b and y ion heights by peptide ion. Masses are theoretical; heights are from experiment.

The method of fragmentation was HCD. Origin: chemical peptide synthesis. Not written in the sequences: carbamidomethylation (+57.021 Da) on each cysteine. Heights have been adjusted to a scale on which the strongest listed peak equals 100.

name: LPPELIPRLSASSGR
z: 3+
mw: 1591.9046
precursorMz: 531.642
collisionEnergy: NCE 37
masses: [175.1190, 211.1441, 465.7594, 522.3015, 564.2736, 578.8435, 643.3647, 677.3577, 691.8912, 740.4175]
heights: [3.0, 6.0, 7.0, 5.0, 1.0, 19.0, 16.0, 3.0, 100.0, 5.0]
ann: ["y1", "b2", "y9^2", "y10^2", "y6", "y11^2", "y12^2", "y7", "y13^2", "y14^2"]

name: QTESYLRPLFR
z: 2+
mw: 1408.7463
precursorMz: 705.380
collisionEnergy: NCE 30
masses: [175.1190, 230.1135, 359.1561, 482.7900, 526.3060, 532.3242, 590.8273, 878.4366, 1088.5735, 1180.6473, 1235.6418]
heights: [66.0, 14.0, 3.0, 4.0, 100.0, 61.0, 5.0, 24.0, 3.0, 4.0, 40.0]
ann: ["y1", "b2", "b3", "y7^2", "y8^2", "y4", "y9^2", "b7", "b9", "y9", "b10"]

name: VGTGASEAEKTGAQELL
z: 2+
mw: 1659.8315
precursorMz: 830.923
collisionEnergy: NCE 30
masses: [132.1019, 157.0972, 245.1860, 258.1448, 315.1663, 374.2286, 386.2034, 473.2354, 502.2871, 544.7646, 580.2831, 602.2780, 644.3124, 673.3151, 708.8337, 731.3934, 765.3757, 802.3577, 859.4883, 930.4527, 988.5309, 1059.5681, 1088.5219, 1159.5590, 1188.6107, 1275.6427, 1287.6176, 1346.6798, 1403.7013, 1416.6602]
heights: [48.0, 43.0, 97.0, 49.0, 24.0, 16.0, 56.0, 13.0, 11.0, 5.0, 22.0, 30.0, 35.0, 36.0, 100.0, 13.0, 20.0, 41.0, 54.0, 20.0, 40.0, 60.0, 13.0, 42.0, 35.0, 66.0, 18.0, 16.0, 18.0, 22.0]
ann: ["y1", "b2", "y2", "b3", "b4", "y3", "b5", "b6", "y4", "b12^2", "b13^2", "b7", "b14^2", "b8", "b15^2", "y7", "b16^2", "b9", "y8", "b10", "y9", "y10", "b12", "b13", "y11", "y12", "b14", "y13", "y14", "b15"]

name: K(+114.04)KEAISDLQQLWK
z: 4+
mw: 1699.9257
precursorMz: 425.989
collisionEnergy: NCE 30
masses: [147.1128, 186.1237, 286.1635, 333.1921, 342.7056, 371.2401, 386.2216, 408.2423, 443.7351, 446.2762, 500.2827, 564.3064, 571.3198, 574.3348, 684.4039, 702.3933, 771.4359, 886.4629, 999.5469]
heights: [65.0, 29.0, 6.0, 84.0, 18.0, 13.0, 10.0, 4.0, 100.0, 45.0, 28.0, 10.0, 44.0, 61.0, 42.0, 21.0, 11.0, 83.0, 9.0]
ann: ["y1", "b2^2", "b4^2", "y2", "b5^2", "b2", "b6^2", "y6^2", "b7^2", "y3", "b3", "b9^2", "b4", "y4", "b5", "y5", "b6", "b7", "b8"]

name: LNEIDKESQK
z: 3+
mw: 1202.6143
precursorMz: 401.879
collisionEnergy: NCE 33
masses: [147.1128, 228.1343, 275.1714, 310.1741, 357.1768, 362.2034, 367.6876, 424.2296, 488.7509, 491.2460, 545.7724, 619.3409, 734.3679, 847.4520, 976.4946]
heights: [70.0, 24.0, 9.0, 8.0, 20.0, 58.0, 27.0, 33.0, 15.0, 52.0, 30.0, 46.0, 100.0, 58.0, 4.0]
ann: ["y1", "b2", "y2", "y5^2", "b3", "y3", "y6^2", "y7^2", "y8^2", "y4", "y9^2", "y5", "y6", "y7", "y8"]

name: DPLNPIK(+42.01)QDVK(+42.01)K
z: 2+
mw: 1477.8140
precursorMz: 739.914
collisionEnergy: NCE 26
masses: [147.1128, 213.0870, 317.2183, 326.1711, 416.2867, 440.2140, 520.3110, 531.3137, 537.2667, 577.3324, 633.8745, 650.3508, 659.3723, 682.4008, 820.4564, 829.4778, 942.5618, 948.5149, 1039.6146, 1063.5419, 1153.6576, 1162.6102, 1266.7416, 1332.7158]
heights: [5.0, 10.0, 7.0, 20.0, 4.0, 40.0, 25.0, 5.0, 2.0, 14.0, 2.0, 3.0, 10.0, 7.0, 4.0, 14.0, 5.0, 3.0, 100.0, 1.0, 30.0, 3.0, 4.0, 2.0]
ann: ["y1", "b2", "y2", "b3", "y3", "b4", "y8^2", "y4", "b5", "y9^2", "y10^2", "b6", "y5", "y11^2", "b7", "y6", "y7", "b8", "y8", "b9", "y9", "b10", "y10", "b11"]

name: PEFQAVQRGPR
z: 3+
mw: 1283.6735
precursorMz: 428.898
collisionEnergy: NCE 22
masses: [227.1026, 356.7143, 374.1711, 392.2328, 456.2621, 529.7963, 573.2667, 594.3176]
heights: [18.0, 2.0, 2.0, 5.0, 11.0, 100.0, 2.0, 73.0]
ann: ["b2", "y6^2", "b3", "y7^2", "y8^2", "y9^2", "b5", "y10^2"]

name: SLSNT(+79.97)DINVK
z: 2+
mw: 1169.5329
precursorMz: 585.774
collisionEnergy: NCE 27
masses: [147.1128, 201.1234, 246.1812, 288.1554, 360.2242, 442.1997, 473.3082, 485.7157, 542.2578, 588.3351, 769.3492, 883.3921, 970.4241]
heights: [26.0, 47.0, 8.0, 7.0, 20.0, 3.0, 12.0, 61.0, 10.0, 15.0, 10.0, 13.0, 100.0]
ann: ["y1", "b2", "y2", "b3", "y3", "y7^2", "y4", "y8^2", "y9^2", "y5", "y6", "y7", "y8"]

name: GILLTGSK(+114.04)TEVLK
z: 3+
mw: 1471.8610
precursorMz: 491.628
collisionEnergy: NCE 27
masses: [147.1128, 171.1128, 260.1969, 284.1969, 359.2653, 416.2504, 459.7664, 488.2771, 538.8010, 589.3555, 595.3430, 651.8850, 831.4935, 918.5255, 975.5469, 1076.5946]
heights: [14.0, 35.0, 12.0, 20.0, 5.0, 5.0, 9.0, 20.0, 100.0, 14.0, 49.0, 90.0, 5.0, 7.0, 30.0, 44.0]
ann: ["y1", "b2", "y2", "b3", "y3", "y6^2", "y7^2", "y8^2", "y9^2", "y5", "y10^2", "y11^2", "y6", "y7", "y8", "y9"]

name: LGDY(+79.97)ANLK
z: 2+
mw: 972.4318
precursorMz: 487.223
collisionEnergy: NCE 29
masses: [147.1128, 171.1128, 260.1969, 286.1397, 374.2398, 402.1704, 430.6811, 445.2769, 529.1694, 688.3066, 714.2495, 803.3335, 860.3550]
heights: [14.0, 14.0, 4.0, 4.0, 5.0, 5.0, 16.0, 6.0, 2.0, 11.0, 8.0, 26.0, 100.0]
ann: ["y1", "b2", "y2", "b3", "y3", "y6^2", "y7^2", "y4", "b4", "y5", "b6", "y6", "y7"]

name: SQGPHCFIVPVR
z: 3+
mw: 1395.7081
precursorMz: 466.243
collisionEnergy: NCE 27
masses: [175.1190, 186.1237, 216.0979, 235.6579, 371.2401, 407.6687, 464.2107, 470.3085, 514.2789, 562.8053, 583.3926, 591.3160, 730.4610, 814.3301, 890.4917, 927.4141, 1027.5505]
heights: [11.0, 13.0, 27.0, 2.0, 100.0, 3.0, 6.0, 51.0, 45.0, 7.0, 17.0, 84.0, 13.0, 16.0, 18.0, 24.0, 2.0]
ann: ["y1", "y3^2", "b2", "y4^2", "y3", "b7^2", "b8^2", "y4", "y8^2", "y9^2", "y5", "y10^2", "y6", "b7", "y7", "b8", "y8"]

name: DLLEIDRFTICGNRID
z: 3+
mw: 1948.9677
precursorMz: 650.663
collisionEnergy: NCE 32
masses: [134.0448, 229.1183, 247.1288, 342.2024, 367.6661, 471.2449, 517.2729, 574.2944, 626.3168, 683.8303, 734.3250, 740.3723, 804.8936, 847.4091, 852.4303, 855.4570, 861.4356, 948.4567, 1002.5255, 1095.5251, 1103.5731, 1216.6572]
heights: [2.0, 61.0, 2.0, 16.0, 6.0, 6.0, 2.0, 14.0, 20.0, 26.0, 27.0, 71.0, 100.0, 7.0, 4.0, 2.0, 77.0, 2.0, 1.0, 2.0, 3.0, 1.0]
ann: ["y1", "b2", "y2", "b3", "y6^2", "b4", "y4", "y5", "y10^2", "y11^2", "y6", "y12^2", "y13^2", "y7", "b14^2", "b7", "y14^2", "y8", "b8", "y9", "b9", "b10"]

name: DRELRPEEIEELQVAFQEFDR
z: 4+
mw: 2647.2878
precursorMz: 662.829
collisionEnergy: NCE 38
masses: [175.1190, 219.1108, 272.1353, 290.1459, 401.1779, 421.1956, 437.2143, 448.7329, 513.2542, 514.2620, 566.2569, 569.7962, 634.3175, 670.3631, 694.3155, 698.8388, 755.3808, 819.4101, 841.3839, 868.9443, 904.4629, 912.4210, 1011.4894, 1139.5480]
heights: [24.0, 2.0, 1.0, 3.0, 2.0, 2.0, 13.0, 3.0, 10.0, 1.0, 17.0, 8.0, 30.0, 2.0, 17.0, 100.0, 35.0, 57.0, 32.0, 4.0, 6.0, 32.0, 11.0, 1.0]
ann: ["y1", "y3^2", "b2", "y2", "b3", "y6^2", "y3", "b7^2", "b8^2", "b4", "y4", "b9^2", "b10^2", "b5", "y5", "b11^2", "b12^2", "b13^2", "y6", "b14^2", "b15^2", "y7", "y8", "y9"]